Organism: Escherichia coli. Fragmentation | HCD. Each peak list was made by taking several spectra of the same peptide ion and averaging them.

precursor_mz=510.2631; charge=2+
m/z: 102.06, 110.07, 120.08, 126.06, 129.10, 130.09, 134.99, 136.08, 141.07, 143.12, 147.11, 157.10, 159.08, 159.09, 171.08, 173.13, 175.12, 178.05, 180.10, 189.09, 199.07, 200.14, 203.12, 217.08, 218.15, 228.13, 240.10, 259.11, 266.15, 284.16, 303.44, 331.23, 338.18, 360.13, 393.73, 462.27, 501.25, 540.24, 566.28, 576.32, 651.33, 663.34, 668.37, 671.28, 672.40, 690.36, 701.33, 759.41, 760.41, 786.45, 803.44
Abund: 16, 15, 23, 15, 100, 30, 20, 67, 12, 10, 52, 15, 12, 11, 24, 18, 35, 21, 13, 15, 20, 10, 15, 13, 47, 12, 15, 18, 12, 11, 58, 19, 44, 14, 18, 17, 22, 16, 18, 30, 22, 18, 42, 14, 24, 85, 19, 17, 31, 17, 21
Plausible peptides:
#1 ESINNMLAK 99%
Modifications: none
Chemical formula: C42H74N12O15S
Monoisotopic mass: 1018.5117 Da
Explained intensity: 41%
Cleavages seen: 7 of 8
Order taken from the database: E1-S2
Peak labels: {"147.11": "y1", "218.15": "y2", "331.23": "y3", "462.27": "y4", "576.32": "y5", "690.36": "y6", "803.44": "y7", "217.08": "b2", "129.10": "y1-H2O", "130.09": "y1-NH3", "200.14": "y2-H2O", "199.07": "b2-H2O", "540.24": "b5-H2O", "671.28": "b6-H2O", "102.06": "a1", "189.09": "a2", "360.13": "internal NNM"}